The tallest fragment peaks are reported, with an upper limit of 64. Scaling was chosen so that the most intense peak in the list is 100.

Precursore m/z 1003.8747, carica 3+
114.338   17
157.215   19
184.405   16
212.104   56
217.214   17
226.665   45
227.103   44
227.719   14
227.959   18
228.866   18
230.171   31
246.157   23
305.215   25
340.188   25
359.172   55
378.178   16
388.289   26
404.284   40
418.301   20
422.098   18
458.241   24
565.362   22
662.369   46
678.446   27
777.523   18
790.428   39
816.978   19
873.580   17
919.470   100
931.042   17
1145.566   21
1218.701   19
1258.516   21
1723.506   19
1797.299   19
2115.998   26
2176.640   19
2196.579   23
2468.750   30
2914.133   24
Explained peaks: {"y2": 565.362, "y3": 678.446, "y4": 777.523, "b1": 404.284, "b3": 662.369, "b4": 790.428, "b5": 919.470, "b7": 1145.566, "int. PEL": 340.188, "int. PNF": 359.172, "int. PNFV": 458.241, "tag ion": 305.215}
Possible peptides: {"(tmtpro)-VEEQEPELTSTPNFVVEVIK(tmtpro)N": "90%"}
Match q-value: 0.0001 | Source protein: Complement component 1 Q subcomponent-binding protein, mitochondrial (C1QBP, Q07021) | Protein positions: 155-175 | Species: Homo sapiens | Termini: one end was not made by the enzyme | Residues the ladder does not order: P6-E7, L8-E17, K20-N21

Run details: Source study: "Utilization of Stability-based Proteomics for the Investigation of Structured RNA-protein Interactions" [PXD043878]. The sample originates from Homo sapiens. Conditions of this sample: strain: LNCaP; material: nuclear lysate. Digestion of the proteins employed trypsin. Instrument used: Orbitrap Exploris 480. Fragmentation used: HCD.